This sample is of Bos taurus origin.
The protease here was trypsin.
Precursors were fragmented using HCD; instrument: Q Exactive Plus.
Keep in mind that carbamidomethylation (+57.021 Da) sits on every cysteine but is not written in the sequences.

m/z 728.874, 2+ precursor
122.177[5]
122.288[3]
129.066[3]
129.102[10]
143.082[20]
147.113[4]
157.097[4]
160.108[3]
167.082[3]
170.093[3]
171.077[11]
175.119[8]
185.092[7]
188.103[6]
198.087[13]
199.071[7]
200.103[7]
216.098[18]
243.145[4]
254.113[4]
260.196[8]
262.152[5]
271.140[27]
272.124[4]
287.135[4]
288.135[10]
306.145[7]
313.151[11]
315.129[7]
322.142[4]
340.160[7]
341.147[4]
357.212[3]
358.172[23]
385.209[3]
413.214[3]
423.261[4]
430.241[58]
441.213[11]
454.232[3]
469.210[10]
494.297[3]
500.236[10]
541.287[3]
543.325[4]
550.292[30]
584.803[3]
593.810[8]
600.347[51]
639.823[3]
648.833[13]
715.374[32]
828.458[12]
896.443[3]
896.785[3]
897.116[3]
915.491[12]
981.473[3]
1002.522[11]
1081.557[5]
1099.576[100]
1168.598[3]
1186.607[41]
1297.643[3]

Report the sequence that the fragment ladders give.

With m/z 728.874 and charge 2+, the precursor has a neutral mass of 1455.733 Da.

y series, read from the C-terminus, beginning at water plus a proton (19.018):
y1 175.119: +156.101 = R
y2 262.152: +87.033 = S
y4 430.241: +168.089 = a gap, perhaps A + P
y5 543.325: +113.084 = L/I
y6 600.347: +57.022 = G
y7 715.374: +115.027 = D
y8 828.458: +113.084 = L/I
y9 915.491: +87.033 = S
y10 1002.522: +87.031 = S
y11 1099.576: +97.054 = P
y12 1186.607: +87.031 = S
Step from the final y ion to the whole peptide (MH+): 270.13 = a gap, perhaps N + R

b ladder as read from the N-terminus, with a proton (1.007) as the base:
b2 143.082: +142.075 = tentatively A + A
b3 271.140: +128.058 = Q
b4 358.172: +87.032 = S

So far the sequence reads {142.075}QSPSSLDGL{168.089}SR, with masses in place of the unread parts. Mass does not tell L from I, so L stands for either.

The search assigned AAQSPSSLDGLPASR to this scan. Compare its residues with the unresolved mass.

AA accounts for the 142.075 gap (calc. 142.074).
PA accounts for the 168.089 gap (calc. 168.090).
The whole peptide comes to 1455.732 Da, against 1455.733 measured.

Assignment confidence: secure, 99%
Assignments: 143.08 b_2; 157.10 internal SP-CO; 167.08 internal SP-H2O; 175.12 y_1; 185.09 internal SP; 188.10 internal QS-CO; 198.09 internal QS-H2O; 200.10 internal AQ; 216.10 internal QS; 243.15 a_3; 254.11 b_3-NH3; 262.15 y_2; 271.14 b_3; 272.12 internal SPS; 287.14 internal AQS; 313.15 internal QSP; 340.16 b_4-H2O; 341.15 b_4-NH3; 358.17 b_4; 385.21 internal PSSL; 413.21 y_4-NH3; 430.24 y_4; 500.24 internal PSSLD; 541.29 y_11-H2O++; 543.33 y_5; 550.29 y_11++; 584.80 y_12-H2O++; 593.81 y_12++; 600.35 y_6; 648.83 y_13-H2O++; 715.37 y_7; 828.46 y_8; 915.49 y_9; 1002.52 y_10; 1081.56 y_11-H2O; 1099.58 y_11; 1168.60 y_12-H2O; 1186.61 y_12; 1297.64 y_13-NH3